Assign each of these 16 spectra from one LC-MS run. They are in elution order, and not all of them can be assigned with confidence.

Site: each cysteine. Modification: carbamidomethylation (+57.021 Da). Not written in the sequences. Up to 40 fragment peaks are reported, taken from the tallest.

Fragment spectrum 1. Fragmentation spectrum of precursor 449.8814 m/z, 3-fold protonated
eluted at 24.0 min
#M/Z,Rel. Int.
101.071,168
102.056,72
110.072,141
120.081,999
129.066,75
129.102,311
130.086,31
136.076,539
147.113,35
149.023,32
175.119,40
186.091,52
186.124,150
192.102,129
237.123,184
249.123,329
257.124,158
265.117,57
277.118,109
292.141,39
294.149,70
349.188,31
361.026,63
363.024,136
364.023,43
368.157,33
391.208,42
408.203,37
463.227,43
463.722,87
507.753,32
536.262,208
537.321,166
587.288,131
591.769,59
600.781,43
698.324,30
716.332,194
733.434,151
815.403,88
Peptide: FEGAQVEHSTSR 0.99
Protein: Triggering receptor expressed on myeloid cells 2 (Trem2, Q99NH8)
Annotated peaks: 120.081 -> immonium F, 249.123 -> a2, 536.262 -> y10 2+, 716.332 -> y6, 101.071 -> immonium Q, 257.124 -> int. GAQ, 110.072 -> immonium H, 587.288 -> y5, 277.118 -> b2, 815.403 -> y7, 463.722 -> y8-NH3 2+, 129.066 -> int. GA, 102.056 -> immonium E, 294.149 -> y5 2+, 591.769 -> y11-H2O 2+, 600.781 -> y11 2+, 463.227 -> y8-H2O 2+, 175.119 -> y1, 408.203 -> y7 2+, 507.753 -> y9 2+, 698.324 -> y6-H2O

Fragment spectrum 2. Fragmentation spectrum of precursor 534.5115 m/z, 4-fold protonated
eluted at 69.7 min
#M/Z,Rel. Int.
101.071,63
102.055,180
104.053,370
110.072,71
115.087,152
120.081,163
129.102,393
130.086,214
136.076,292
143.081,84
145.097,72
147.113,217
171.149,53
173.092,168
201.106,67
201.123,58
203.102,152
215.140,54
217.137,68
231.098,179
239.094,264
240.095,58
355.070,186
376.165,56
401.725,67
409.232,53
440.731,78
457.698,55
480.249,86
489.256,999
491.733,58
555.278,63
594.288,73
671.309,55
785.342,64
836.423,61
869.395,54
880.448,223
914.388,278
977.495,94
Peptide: AANREENEIMPPDHLN(+0.98)GVK 0.80
Annotated peaks: 489.256 -> y9 2+, 129.102 -> y1-H2O, 104.053 -> immonium M, 914.388 -> b8, 880.448 -> y8, 147.113 -> y1, 130.086 -> y1-NH3, 102.055 -> immonium E, 115.087 -> a2, 977.495 -> y9, 480.249 -> y9-H2O 2+, 143.081 -> b2, 440.731 -> y8 2+, 110.072 -> immonium H, 201.106 -> y4-NH3 2+, 785.342 -> b7, 240.095 -> b3-NH3, 671.309 -> b6, 457.698 -> b8 2+

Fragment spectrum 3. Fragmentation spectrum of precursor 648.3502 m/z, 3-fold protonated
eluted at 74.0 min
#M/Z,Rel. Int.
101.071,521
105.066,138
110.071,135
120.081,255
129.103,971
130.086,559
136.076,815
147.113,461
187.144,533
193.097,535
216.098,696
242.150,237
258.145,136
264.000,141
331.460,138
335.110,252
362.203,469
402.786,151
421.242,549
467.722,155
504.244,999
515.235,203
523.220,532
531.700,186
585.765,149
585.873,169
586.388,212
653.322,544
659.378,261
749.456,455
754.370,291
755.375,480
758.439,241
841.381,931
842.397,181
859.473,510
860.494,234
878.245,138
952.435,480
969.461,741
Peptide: SQKTTLVTIQSTGSFSQK via the M+2 peak 0.99
Protein: Murinoglobulin-1 (Mug1, P28665)
Annotated peaks: 129.103 -> y1-H2O, 969.461 -> y9, 216.098 -> b2, 130.086 -> y1-NH3, 421.242 -> b8-H2O 2+, 653.322 -> y6, 101.071 -> immonium Q, 755.375 -> y7 13C, 952.435 -> y9-NH3, 362.203 -> y3, 147.113 -> y1, 754.370 -> y7, 659.378 -> b6, 120.081 -> immonium F, 758.439 -> b7, 258.145 -> y2-NH3

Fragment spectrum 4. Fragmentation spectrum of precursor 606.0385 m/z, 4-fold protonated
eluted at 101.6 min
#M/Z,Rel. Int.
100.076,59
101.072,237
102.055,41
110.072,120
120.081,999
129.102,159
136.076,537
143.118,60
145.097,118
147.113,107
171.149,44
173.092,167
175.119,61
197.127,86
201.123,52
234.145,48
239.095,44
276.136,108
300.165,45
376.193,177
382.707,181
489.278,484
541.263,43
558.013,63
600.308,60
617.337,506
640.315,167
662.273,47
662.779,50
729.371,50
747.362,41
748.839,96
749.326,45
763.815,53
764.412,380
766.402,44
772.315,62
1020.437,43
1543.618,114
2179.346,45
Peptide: ATNYNRGDQSTDYGIFQINSR via the M+1 peak 0.90
Protein: Lysozyme C-2 (Lyz2, P08905)
Annotated peaks: 120.081 -> immonium F, 136.076 -> immonium Y, 617.337 -> y5, 489.278 -> y4, 764.412 -> y6, 101.072 -> immonium Q, 382.707 -> y6 2+, 376.193 -> y3, 173.092 -> b2, 145.097 -> a2, 1543.618 -> b14, 276.136 -> int. FQ, 772.315 -> b14 2+, 175.119 -> y1, 600.308 -> y5-NH3, 763.815 -> b14-NH3 2+, 662.779 -> b12 2+ 13C, 662.273 -> b12 2+, 300.165 -> y5-H2O 2+, 1020.437 -> b9

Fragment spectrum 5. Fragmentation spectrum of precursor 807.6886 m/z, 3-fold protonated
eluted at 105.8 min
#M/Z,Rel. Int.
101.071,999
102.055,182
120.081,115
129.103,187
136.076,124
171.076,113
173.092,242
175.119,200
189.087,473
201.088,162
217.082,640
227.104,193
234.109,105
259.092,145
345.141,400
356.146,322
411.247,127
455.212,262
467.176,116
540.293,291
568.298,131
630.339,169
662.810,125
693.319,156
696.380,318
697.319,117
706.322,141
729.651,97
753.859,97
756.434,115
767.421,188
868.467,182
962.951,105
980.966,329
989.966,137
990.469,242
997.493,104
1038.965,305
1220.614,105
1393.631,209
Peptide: SEQPEEVLSS(+79.97)EEETAGVEHVR 0.90; or SEQPEEVLS(+79.97)SEEETAGVEHVR 0.05
Protein: Receptor-type tyrosine-protein phosphatase N2 (Ptprn2, P80560)
Annotated peaks for the first candidate: 101.071 -> immonium Q, 217.082 -> b2, 189.087 -> a2, 345.141 -> b3, 356.146 -> int. PEE, 696.380 -> y6, 1038.965 -> y18 2+, 540.293 -> y4, 455.212 -> int. PEEV, 990.469 -> y18-H3PO4 2+ 13C, 173.092 -> int. TA, 175.119 -> y1, 227.104 -> int. PE, 767.421 -> y7, 868.467 -> y8, 102.055 -> immonium E, 259.092 -> int. EE, 706.322 -> y13-H3PO4 2+, 989.966 -> y18-H3PO4 2+, 568.298 -> int. PEEVL, 411.247 -> y3, 662.810 -> y12-H3PO4 2+

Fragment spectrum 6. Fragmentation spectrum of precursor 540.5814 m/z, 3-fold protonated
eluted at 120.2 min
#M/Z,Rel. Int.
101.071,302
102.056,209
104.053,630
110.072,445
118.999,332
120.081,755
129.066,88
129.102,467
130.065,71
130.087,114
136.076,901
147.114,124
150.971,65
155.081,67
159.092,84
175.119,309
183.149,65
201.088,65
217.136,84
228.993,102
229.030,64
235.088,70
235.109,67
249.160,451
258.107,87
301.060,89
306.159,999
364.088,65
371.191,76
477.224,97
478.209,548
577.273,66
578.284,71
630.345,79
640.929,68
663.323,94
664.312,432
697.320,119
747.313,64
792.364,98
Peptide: YLGAEYMQSVGN(+0.98)MR 0.90
Protein: Serotransferrin (Tf, Q921I1)
Annotated peaks: 306.159 -> y2, 136.076 -> immonium Y, 104.053 -> immonium M, 478.209 -> y4, 249.160 -> a2, 664.312 -> y6, 175.119 -> y1, 101.071 -> immonium Q, 102.056 -> immonium E, 697.320 -> b6, 792.364 -> y7, 129.066 -> int. GA, 258.107 -> int. GAE, 371.191 -> int. LGAE, 577.273 -> y5, 201.088 -> int. AE

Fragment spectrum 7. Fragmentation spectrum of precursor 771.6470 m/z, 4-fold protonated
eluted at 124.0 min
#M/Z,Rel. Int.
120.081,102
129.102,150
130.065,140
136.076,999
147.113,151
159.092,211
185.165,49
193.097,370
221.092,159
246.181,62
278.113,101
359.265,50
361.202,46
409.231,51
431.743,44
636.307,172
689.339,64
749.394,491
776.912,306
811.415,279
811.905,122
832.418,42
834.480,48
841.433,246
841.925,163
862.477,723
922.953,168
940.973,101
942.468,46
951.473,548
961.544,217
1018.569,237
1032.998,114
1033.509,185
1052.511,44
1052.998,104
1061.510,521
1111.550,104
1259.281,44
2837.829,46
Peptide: NLDHGVLLVGYGYEGTDSNKNKYWLVK via the M+1 peak 0.90
Protein: Procathepsin L (Ctsl, P06797)
Annotated peaks: 136.076 -> immonium Y, 862.477 -> b8, 951.473 -> y16 2+, 1061.510 -> y18 2+, 749.394 -> b7, 193.097 -> int. GY-CO, 776.912 -> y13 2+, 841.433 -> y14 2+, 1018.569 -> b10, 961.544 -> b9, 159.092 -> immonium W, 1033.509 -> y17 2+ 13C, 636.307 -> b6, 221.092 -> int. GY, 147.113 -> y1, 129.102 -> y1-H2O, 1032.998 -> y17 2+, 1052.998 -> y18-NH3 2+, 278.113 -> int. GYG, 246.181 -> y2, 359.265 -> y3, 834.480 -> a8, 942.468 -> y16-H2O 2+, 1052.511 -> y18-H2O 2+, 431.743 -> b8 2+, 832.418 -> y14-H2O 2+

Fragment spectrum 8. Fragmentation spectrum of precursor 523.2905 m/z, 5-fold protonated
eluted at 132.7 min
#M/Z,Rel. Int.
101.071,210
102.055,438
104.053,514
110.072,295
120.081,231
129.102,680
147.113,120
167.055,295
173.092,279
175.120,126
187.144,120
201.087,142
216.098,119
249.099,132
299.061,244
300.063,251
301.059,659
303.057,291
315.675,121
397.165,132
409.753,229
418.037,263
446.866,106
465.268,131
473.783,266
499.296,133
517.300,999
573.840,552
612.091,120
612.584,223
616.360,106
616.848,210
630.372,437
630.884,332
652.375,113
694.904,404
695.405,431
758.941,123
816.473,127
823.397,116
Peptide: MQHLEQTLNKELISQFLLNRR via the M+1 peak 0.85
Protein: Alpha-1-antitrypsin 1-4 (Serpina1d, Q00897)
Annotated peaks: 517.300 -> y8 2+, 573.840 -> y9 2+, 104.053 -> immonium M, 102.055 -> immonium E, 695.405 -> y11 2+ 13C, 694.904 -> y11 2+, 110.072 -> immonium H, 473.783 -> y7 2+, 120.081 -> immonium F, 409.753 -> y6 2+, 101.071 -> immonium Q, 397.165 -> b3, 465.268 -> y7-NH3 2+, 175.120 -> y1, 216.098 -> int. SQ

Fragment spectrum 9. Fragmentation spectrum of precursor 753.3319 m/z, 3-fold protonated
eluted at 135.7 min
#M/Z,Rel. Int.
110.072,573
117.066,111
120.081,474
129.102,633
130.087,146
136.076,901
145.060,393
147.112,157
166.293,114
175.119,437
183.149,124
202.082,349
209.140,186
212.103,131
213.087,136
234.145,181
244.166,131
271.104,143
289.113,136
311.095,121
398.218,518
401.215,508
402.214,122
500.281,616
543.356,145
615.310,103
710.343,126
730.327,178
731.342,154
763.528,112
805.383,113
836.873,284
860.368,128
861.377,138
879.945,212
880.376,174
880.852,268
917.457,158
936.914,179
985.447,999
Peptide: SGGSPLSPVIYDSDMDDVPER + a sodium ion in place of a proton (+21.982 Da) (site open) 0.90
Protein: Seizure 6-like protein 2 (Sez6l2, Q4V9Z5)
Annotated peaks: 985.447 -> y17 2+, 136.076 -> immonium Y, 500.281 -> y4, 401.215 -> y3, 175.119 -> y1, 145.060 -> b2, 202.082 -> b3, 936.914 -> y16 2+, 730.327 -> y6, 880.376 -> y15 2+, 271.104 -> b4-H2O, 861.377 -> y7, 289.113 -> b4, 117.066 -> a2, 615.310 -> y5

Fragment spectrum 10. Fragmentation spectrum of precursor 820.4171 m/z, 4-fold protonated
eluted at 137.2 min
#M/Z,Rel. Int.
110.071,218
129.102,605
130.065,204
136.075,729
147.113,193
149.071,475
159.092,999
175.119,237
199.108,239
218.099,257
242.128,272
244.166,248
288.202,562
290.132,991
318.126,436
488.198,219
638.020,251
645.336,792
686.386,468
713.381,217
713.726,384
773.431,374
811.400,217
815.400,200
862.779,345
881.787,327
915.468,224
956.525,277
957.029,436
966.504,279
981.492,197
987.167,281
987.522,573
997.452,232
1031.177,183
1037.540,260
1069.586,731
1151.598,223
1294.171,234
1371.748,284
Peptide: WMTNTGPTSYPEPSKLDPTSVTLKPMEIR via the M+2 peak 0.85
Protein: Lysosomal alpha-mannosidase (Man2b1, O09159)
Annotated peaks: 159.092 -> immonium W, 290.132 -> a2, 645.336 -> y5, 1069.586 -> y19 2+, 136.075 -> immonium Y, 288.202 -> y2, 686.386 -> y12 2+, 957.029 -> y17 2+ 13C, 318.126 -> b2, 773.431 -> y6, 862.779 -> y23 3+, 881.787 -> y24 3+, 1371.748 -> y12, 987.167 -> y27 3+, 956.525 -> y17 2+, 638.020 -> y17 3+, 199.108 -> int. PT, 175.119 -> y1, 915.468 -> y25 3+, 713.381 -> y19 3+, 815.400 -> precursor-H2O 4+

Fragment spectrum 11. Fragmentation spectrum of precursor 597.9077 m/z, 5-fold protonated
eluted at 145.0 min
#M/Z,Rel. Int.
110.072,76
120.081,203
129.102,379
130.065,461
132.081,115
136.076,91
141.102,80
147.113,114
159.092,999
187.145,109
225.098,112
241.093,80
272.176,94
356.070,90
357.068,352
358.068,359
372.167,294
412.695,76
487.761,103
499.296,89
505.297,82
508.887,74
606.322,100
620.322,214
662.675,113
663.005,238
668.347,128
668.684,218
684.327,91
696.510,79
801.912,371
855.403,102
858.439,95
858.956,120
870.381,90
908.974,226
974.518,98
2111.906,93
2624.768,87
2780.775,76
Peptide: SHFPQSWLWTIEELKEPEKN(+0.98)GISTK 0.90
Protein: Complement C3 (C3, P01027)
Annotated peaks: 159.092 -> y3-H2O 2+, 129.102 -> y1-H2O, 801.912 -> y14 2+, 372.167 -> b3, 908.974 -> y16 2+, 668.684 -> y17 3+ 13C, 620.322 -> y6, 120.081 -> immonium F, 668.347 -> y17 3+, 147.113 -> y1, 225.098 -> b2, 487.761 -> y9 2+, 606.322 -> y16 3+, 974.518 -> y9, 870.381 -> b7, 505.297 -> y5, 110.072 -> immonium H

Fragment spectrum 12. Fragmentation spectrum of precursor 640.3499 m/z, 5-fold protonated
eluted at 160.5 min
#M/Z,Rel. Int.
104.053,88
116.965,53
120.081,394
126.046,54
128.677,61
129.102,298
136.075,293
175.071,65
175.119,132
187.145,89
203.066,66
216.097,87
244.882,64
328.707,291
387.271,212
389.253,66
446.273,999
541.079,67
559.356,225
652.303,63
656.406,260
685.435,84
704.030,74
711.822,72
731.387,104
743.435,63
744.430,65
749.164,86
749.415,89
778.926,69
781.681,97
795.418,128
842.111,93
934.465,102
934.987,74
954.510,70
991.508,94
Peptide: SDAQIHIPRLSISGNYN(+0.98)LKTLMSPLGITR via the M+1 peak 0.80; or SDAQIHIPRLSISGN(+0.98)YNLKTLMSPLGITR via the M+1 peak 0.05
Protein: Alpha-1-antitrypsin 1-4 (Serpina1d, Q00897)
Annotated peaks for the first candidate: 446.273 -> y4, 136.075 -> immonium Y, 328.707 -> y6 2+, 656.406 -> y6, 559.356 -> y5, 175.119 -> y1, 795.418 -> b15 2+, 934.465 -> b17 2+, 104.053 -> immonium M, 389.253 -> y3, 203.066 -> b2, 175.071 -> a2, 652.303 -> b6, 743.435 -> y7

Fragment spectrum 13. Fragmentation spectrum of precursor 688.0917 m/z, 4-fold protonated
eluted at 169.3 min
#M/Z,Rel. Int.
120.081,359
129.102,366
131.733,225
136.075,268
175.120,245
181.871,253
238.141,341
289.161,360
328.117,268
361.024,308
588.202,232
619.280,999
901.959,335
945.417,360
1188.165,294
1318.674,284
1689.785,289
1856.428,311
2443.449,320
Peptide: KDADEGDTLANSSDLLKELLGTGDNR via the M+2 peak 0.60
Annotated peaks: 619.280 -> y6, 289.161 -> y2, 945.417 -> b9, 901.959 -> y17 2+, 175.120 -> y1

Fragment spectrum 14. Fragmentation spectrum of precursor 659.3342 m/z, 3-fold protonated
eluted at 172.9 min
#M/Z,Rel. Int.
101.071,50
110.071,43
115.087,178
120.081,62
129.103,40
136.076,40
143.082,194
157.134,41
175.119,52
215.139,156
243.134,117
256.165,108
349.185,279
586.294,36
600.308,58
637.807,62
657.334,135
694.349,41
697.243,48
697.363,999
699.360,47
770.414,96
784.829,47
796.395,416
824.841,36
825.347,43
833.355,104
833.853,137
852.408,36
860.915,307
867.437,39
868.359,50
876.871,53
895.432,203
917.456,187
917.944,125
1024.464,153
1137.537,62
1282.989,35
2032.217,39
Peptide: AALEGFLAALQGDPPQAER + a sodium ion in place of a proton (+21.982 Da) (site open) 0.40
Annotated peaks: 697.363 -> y6, 796.395 -> y15 2+, 860.915 -> y16 2+, 349.185 -> y6 2+, 143.082 -> b2, 917.456 -> y17 2+, 115.087 -> a2, 215.139 -> int. LE-CO, 243.134 -> int. LE, 256.165 -> b3, 637.807 -> y12 2+, 120.081 -> immonium F, 600.308 -> y5, 175.119 -> y1, 101.071 -> immonium Q, 694.349 -> y13 2+, 852.408 -> y16-NH3 2+

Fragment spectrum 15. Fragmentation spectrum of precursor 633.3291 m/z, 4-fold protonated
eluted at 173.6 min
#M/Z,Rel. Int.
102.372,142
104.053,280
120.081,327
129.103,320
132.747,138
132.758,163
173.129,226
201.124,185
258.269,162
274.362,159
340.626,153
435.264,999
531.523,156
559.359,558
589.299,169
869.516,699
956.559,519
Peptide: VTASEPLETMGSEGALSPGGVASLLR via the M+1 peak 0.60
Annotated peaks: 435.264 -> y9 2+, 869.516 -> y9, 559.359 -> y5, 956.559 -> y10, 104.053 -> immonium M, 173.129 -> a2, 201.124 -> b2

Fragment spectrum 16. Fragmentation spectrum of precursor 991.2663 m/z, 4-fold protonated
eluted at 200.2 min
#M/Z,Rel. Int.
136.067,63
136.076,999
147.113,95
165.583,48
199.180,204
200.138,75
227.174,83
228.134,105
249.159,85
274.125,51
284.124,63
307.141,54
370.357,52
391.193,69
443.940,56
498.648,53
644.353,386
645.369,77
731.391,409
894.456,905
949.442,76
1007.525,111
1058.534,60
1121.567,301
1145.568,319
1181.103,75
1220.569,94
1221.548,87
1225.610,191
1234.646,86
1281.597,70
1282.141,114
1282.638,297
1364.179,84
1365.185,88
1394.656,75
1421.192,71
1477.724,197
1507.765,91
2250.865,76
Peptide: ILSDMFSTEKEILPLKISEDCLYLNIYSPADLTK via the M+2 peak 0.90
Protein: Carboxylesterase 1C (Ces1c, P23953)
Annotated peaks: 136.076 -> immonium Y, 894.456 -> y8, 731.391 -> y7, 644.353 -> y6, 1121.567 -> y10, 1282.638 -> b22 2+ 13C, 199.180 -> a2, 1225.610 -> b21 2+, 1282.141 -> b22 2+, 1007.525 -> y9, 228.134 -> int. LN, 147.113 -> y1, 1507.765 -> b13, 1234.646 -> y11, 227.174 -> b2, 949.442 -> y16-NH3 2+, 200.138 -> int. LN-CO, 1281.597 -> b11, 391.193 -> int. YLN, 284.124 -> int. PAD

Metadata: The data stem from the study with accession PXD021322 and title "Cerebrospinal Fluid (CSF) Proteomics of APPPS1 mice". The sample was prepared from Mus musculus. Experimental condition: material: cerebrospinal fluid; time: adult. The peptides result from digestion with trypsin. Acquired on Q Exactive with HCD.